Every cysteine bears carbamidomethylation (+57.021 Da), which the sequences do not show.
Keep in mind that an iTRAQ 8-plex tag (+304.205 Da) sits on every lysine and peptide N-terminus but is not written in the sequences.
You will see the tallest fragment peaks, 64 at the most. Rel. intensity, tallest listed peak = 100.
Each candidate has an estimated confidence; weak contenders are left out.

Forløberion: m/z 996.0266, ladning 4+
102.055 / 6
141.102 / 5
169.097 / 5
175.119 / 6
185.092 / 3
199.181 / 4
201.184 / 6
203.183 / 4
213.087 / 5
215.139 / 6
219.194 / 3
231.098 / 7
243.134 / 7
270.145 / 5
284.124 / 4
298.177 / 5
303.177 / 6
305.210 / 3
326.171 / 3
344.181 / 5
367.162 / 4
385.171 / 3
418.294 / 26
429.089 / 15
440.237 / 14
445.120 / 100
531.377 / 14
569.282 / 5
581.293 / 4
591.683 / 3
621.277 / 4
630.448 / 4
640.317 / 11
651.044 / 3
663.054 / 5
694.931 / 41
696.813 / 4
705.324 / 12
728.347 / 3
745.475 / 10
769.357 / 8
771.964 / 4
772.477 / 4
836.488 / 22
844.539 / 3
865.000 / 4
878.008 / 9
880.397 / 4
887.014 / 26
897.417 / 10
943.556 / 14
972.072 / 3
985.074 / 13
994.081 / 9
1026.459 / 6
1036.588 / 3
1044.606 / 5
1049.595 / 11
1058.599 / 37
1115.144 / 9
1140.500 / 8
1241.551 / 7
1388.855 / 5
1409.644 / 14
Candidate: LIVDVIRFQPGETLTEILETPATNEQEAEHQR - firm
Modified residues: only the fixed ones | Elemental formula: C167[13C]7H282N47[15N]O58 | Monoisotopic mass: 3980.0798 Da | Error: -0.6 ppm | Explained intensity: 72% | Cleavages seen: 24 of 31 | Protein: IQ motif containing GTPase activating protein 1 (Iqgap1, A0A8I6AJK7) | Residues: 1510-1541 | Neutral mass: 3980.077 Da
Fragment assignments: 102.055 Imm-E, 141.102 internal-PA-CO, 169.097 internal-PA, 175.119 y1, 213.087 internal-ET-H2O, 215.139 internal-TL, 231.098 internal-ET, 243.134 internal-EI, 270.145 internal-TPA, 284.124 internal-PGE, 303.177 y2, 305.210 whole tag, 326.171 internal-ETL-H2O, 344.181 internal-ETL, 385.171 internal-PGET, 418.294 b1, 440.237 y3, 531.377 b2, 569.282 y4, 621.277 y10++, 630.448 b3, 640.317 y5, 694.931 b9++, 696.813 y12-NH3++, 705.324 y12++, 745.475 b4, 769.357 y6, 771.964 b11++, 772.477 b11++ iso1, 836.488 b12++, 844.539 b5, 878.008 b13-H2O++, 880.397 y7-NH3, 887.014 b13++, 897.417 y7, 943.556 b14++, 985.074 b15-H2O++, 994.081 b15++, 1026.459 y8, 1049.595 b16-H2O++, 1058.599 b16++, 1115.144 b17++, 1140.500 y9, 1241.551 y10, 1388.855 b9, 1409.644 y12

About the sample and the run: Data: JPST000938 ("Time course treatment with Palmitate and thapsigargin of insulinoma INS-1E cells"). Derived from Rattus rattus. Sample conditions: material: INS-1E insulinoma cells; strain: INS-1E. Digest: trypsin. Instrument: LTQ Orbitrap Velos, HCD.